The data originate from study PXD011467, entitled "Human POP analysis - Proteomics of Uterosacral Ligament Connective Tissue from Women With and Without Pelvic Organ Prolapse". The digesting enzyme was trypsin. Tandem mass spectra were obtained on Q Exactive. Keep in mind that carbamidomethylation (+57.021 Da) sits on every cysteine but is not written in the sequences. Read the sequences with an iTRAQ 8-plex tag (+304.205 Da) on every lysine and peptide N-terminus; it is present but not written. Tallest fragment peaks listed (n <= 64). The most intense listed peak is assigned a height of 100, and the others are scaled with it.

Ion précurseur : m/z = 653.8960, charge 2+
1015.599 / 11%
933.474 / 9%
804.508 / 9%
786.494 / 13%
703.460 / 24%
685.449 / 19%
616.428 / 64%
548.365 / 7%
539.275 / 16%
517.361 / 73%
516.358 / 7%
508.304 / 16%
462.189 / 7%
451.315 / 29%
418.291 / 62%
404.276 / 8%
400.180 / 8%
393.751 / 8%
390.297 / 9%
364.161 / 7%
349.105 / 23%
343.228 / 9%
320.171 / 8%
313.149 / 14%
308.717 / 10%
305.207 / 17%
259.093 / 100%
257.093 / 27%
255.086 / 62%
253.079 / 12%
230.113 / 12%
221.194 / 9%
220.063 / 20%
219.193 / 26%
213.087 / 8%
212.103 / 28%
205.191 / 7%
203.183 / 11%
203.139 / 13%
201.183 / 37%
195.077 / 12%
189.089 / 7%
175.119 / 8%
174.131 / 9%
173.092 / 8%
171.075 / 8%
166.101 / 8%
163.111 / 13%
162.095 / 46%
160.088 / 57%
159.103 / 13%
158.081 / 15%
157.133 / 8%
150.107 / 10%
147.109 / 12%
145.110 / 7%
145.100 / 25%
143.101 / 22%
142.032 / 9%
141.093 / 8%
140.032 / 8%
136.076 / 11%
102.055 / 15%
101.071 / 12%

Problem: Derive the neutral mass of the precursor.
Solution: A neutral mass of 1305.777 Da follows from (m/z − 1.00728) × 2.

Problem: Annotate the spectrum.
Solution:
- 101.071: imm Q
- 203.139: y2
- 305.207: cleaved tag
- 390.297: a1
- 418.291: b1
- 517.361: b2
- 616.428: b3
- 685.449: b4-H2O
- 703.460: b4
- 786.494: b5-H2O
- 804.508: b5
- 1015.599: b7-H2O

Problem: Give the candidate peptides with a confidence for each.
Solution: LVVSTQTALA
Match probability: 99%